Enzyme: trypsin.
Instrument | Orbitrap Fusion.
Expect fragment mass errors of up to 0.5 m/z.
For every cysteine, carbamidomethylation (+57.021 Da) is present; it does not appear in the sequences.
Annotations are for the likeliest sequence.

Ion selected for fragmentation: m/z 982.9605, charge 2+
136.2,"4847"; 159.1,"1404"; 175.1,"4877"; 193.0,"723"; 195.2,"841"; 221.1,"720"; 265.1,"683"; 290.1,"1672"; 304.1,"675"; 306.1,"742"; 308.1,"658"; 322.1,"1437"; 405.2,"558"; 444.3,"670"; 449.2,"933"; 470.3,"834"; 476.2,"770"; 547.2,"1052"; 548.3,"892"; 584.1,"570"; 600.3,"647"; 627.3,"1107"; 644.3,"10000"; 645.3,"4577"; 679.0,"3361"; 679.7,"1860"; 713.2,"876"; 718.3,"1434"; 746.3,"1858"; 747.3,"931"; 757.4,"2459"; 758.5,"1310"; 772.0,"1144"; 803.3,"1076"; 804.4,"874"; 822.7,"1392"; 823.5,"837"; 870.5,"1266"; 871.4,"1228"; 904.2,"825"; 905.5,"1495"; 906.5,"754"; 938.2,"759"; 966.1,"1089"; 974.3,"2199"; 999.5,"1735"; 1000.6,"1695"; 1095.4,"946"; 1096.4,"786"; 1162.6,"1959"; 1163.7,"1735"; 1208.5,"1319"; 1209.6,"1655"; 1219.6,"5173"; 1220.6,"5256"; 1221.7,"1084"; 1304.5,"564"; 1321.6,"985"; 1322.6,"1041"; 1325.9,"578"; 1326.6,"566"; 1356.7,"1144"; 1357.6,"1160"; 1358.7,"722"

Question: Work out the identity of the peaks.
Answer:
mz,ion
136.2,immonium Y
175.1,y1+
290.1,y2+
304.1,b3-H2O+
322.1,b3+
405.2,b4-H2O+
476.2,y3+
547.2,y4+
627.3,y5-NH3+
644.3,y5+
645.3,y5+ M+1
679.0,y11++
718.3,a7+
746.3,b7+
747.3,b7+ M+1
757.4,y6+
758.5,y6+ M+1
772.0,y13++
803.3,b8+
870.5,y7+
999.5,y8+
1095.4,b10+
1096.4,b10+ M+1
1162.6,y9+
1163.7,y9+ M+1
1208.5,b11+
1219.6,y10+
1321.6,b12+
1356.7,y11+
1357.6,y11+ M+1

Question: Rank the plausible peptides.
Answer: TGYTGEHGYELLPAWDR
Match probability: 0.99
Alternatives: none

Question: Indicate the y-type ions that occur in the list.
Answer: y1, y2, y3, y4, y5, y6, y7, y8, y9, y10, y11 and y13.